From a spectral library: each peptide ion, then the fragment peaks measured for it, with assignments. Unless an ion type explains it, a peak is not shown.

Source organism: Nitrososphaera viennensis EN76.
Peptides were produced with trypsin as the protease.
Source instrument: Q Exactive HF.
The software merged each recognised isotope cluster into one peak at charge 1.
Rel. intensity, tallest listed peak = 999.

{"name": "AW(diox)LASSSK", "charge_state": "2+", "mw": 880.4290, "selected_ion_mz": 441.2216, "ms2": [[84.081, 182, "imm K-NH3"], [86.097, 651, "imm L/I"], [129.102, 245, "y1-H2O"], [130.086, 77, "y1-NH3"], [147.113, 176, "y1"], [157.133, 35, "int LA-CO"], [185.128, 49, "int LA"], [216.134, 40, "y2-H2O"], [234.145, 180, "y2"], [262.119, 110, "a2"], [272.160, 39, "int LAS"], [290.113, 430, "b2"], [303.165, 46, "y3-H2O"], [321.176, 160, "y3"], [403.197, 54, "b3"], [408.208, 377, "y4"], [461.234, 82, "y5-H2O"], [479.245, 711, "y5"], [574.319, 37, "y6-H2O"], [592.329, 999, "y6"], [810.396, 46, "y7"]]}
Match probability: 0.90

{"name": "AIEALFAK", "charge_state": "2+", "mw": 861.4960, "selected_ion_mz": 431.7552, "ms2": [[84.081, 63, "imm K-NH3"], [86.097, 786, "imm L/I"], [102.055, 31, "imm E"], [120.081, 292, "imm F"], [129.102, 137, "y1-H2O"], [130.086, 67, "y1-NH3"], [147.113, 167, "y1"], [157.133, 999, "a2"], [185.128, 224, "b2"], [201.087, 68, "int EA"], [201.123, 68, "y2-NH3"], [218.150, 175, "y2"], [261.159, 121, "int LF"], [296.160, 33, "b3-H2O"], [314.170, 156, "b3"], [332.196, 37, "int ALF"], [365.218, 191, "y3"], [461.239, 34, "int EALF"], [478.301, 69, "y4"], [549.338, 167, "y5"], [660.369, 93, "y6-H2O"], [678.380, 440, "y6"]]}
Match probability: 0.99

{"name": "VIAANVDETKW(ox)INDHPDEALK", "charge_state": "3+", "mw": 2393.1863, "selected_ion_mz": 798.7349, "ms2": [[185.165, 738, "a2"], [213.160, 394, "b2"], [257.124, 120, "int AAN"], [284.197, 225, "b3"], [331.234, 39, "y3"], [355.232, 40, "b4"], [356.191, 55, "int AANV"], [452.251, 41, "b5-NH3"], [460.276, 108, "y4"], [469.277, 36, "b5"], [668.321, 39, "y11-H2O++"], [672.357, 401, "y6"], [809.416, 331, "y7"], [856.422, 39, "y14++"], [905.421, 98, "y15-NH3++"], [963.467, 48, "y16++"], [1011.974, 63, "y17-NH3++"], [1038.491, 132, "y9"], [1047.492, 65, "y18-NH3++"], [1082.526, 35, "y19-H2O++"], [1151.561, 135, "y10"], [1353.640, 197, "y11"], [1826.861, 390, "y15"], [2039.966, 318, "y17"], [2111.005, 377, "y18"], [2165.024, 140, "y19-NH3"], [2182.045, 999, "y19"]]}
Match probability: 0.90

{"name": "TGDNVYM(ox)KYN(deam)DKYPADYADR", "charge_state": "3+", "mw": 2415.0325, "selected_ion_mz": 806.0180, "ms2": [[169.097, 66, "int PA"], [175.119, 401, "y1"], [230.078, 99, "int DN"], [244.129, 127, "int DK"], [273.117, 66, "y2-NH3"], [274.103, 219, "b3"], [284.124, 70, "int PAD"], [311.106, 72, "int YM(ox)"], [371.119, 90, "b4-NH3"], [388.146, 273, "b4"], [407.192, 145, "int KYN(deam)"], [439.201, 70, "int YM(ox)K"], [459.221, 226, "a5"], [470.188, 253, "b5-NH3"], [487.214, 315, "b5"], [522.219, 198, "int KYN(deam)D"], [524.247, 766, "y4"], [633.251, 169, "b6-NH3"], [639.273, 267, "y5"], [710.309, 475, "y6"], [970.429, 999, "y8"], [1024.471, 72, "b9-CH4SO"], [1088.473, 105, "b9"], [1098.519, 150, "y9"], [1139.500, 136, "b10-CH4SO"], [1203.499, 256, "b10"], [1213.549, 530, "y10"], [1318.520, 139, "b11"], [1328.577, 343, "y11"], [1491.634, 229, "y12"], [1545.688, 285, "b13-CH4SO"], [1581.687, 217, "a13"], [1591.667, 271, "b13-H2O"], [1609.683, 290, "b13"], [1702.773, 116, "y14-CH4SO"], [1766.771, 192, "y14"], [1865.836, 433, "y15-CH4SO"], [1929.834, 552, "y15"], [2028.901, 80, "y16"], [2314.995, 115, "y19"], [2416.031, 692, "precursor"]]}
Match probability: 0.99